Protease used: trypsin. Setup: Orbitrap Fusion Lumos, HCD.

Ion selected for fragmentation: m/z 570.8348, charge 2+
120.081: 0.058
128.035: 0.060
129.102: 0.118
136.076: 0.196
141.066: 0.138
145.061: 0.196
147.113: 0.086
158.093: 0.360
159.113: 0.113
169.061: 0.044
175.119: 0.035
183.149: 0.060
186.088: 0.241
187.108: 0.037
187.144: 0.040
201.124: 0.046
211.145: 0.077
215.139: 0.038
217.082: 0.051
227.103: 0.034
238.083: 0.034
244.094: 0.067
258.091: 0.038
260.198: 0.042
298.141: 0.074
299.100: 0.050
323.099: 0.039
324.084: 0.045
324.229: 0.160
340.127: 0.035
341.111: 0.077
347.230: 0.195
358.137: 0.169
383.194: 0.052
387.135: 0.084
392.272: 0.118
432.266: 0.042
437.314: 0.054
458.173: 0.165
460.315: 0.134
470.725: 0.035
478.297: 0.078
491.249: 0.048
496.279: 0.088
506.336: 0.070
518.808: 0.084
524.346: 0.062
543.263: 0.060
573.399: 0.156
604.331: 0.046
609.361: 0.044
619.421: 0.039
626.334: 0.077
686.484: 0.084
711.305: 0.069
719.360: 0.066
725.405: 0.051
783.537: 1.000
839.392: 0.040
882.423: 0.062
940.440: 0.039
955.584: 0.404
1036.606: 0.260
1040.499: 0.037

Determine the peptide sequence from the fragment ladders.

Precursor at m/z 570.8348 and 2+, hence neutral mass 1139.655 Da.

y ladder, starting at 19.018 for water plus a proton, read from the C-terminus:
y1 147.113: +128.095 = K
y2 260.198: +113.085 = L/I
y3 347.230: +87.032 = S
y4 460.315: +113.085 = L/I
y5 573.399: +113.084 = L/I
y6 686.484: +113.085 = L/I
y7 783.537: +97.053 = P
y8 955.584: +172.047 = D(+57.02)
Last y ion to MH+: 185.08 = maybe A + N, or G + Q; order not shown

b series, reading in from the N-terminus, initial value a proton (1.007):
b2 186.088: +185.081 = maybe A + N, or G + Q; order not shown
b3 358.137: +172.049 = D(+57.02)

The steps fix [185.081 Da]D(+57.02)PLLLSLK, where a mass stands for residues that they leave open. I and L are not distinguished.

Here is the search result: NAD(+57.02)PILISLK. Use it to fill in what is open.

The gap of 185.081 is NA, calculated 185.080.
Whole peptide: calculated 1139.655 Da, measured 1139.655.

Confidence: 0.90
Assignments: 783.537: y7 | 955.584: y8 | 158.093: a2 | 186.088: b2 | 347.230: y3 | 358.137: b3 | 324.229: internal-PIL | 573.399: y5 | 460.315: y4 | 129.102: y1-H2O | 392.272: y7++ | 496.279: internal-D(+57.02)PIL | 147.113: y1 | 686.484: y6 | 478.297: y8++ | 211.145: internal-PI | 341.111: b3-NH3 | 244.094: internal-AD(+57.02) | 524.346: internal-PILIS | 183.149: internal-PI-CO | 437.314: internal-PILI | 383.194: internal-D(+57.02)PI | 201.124: internal-IS | 169.061: b2-NH3 | 260.198: y2 | 340.127: b3-H2O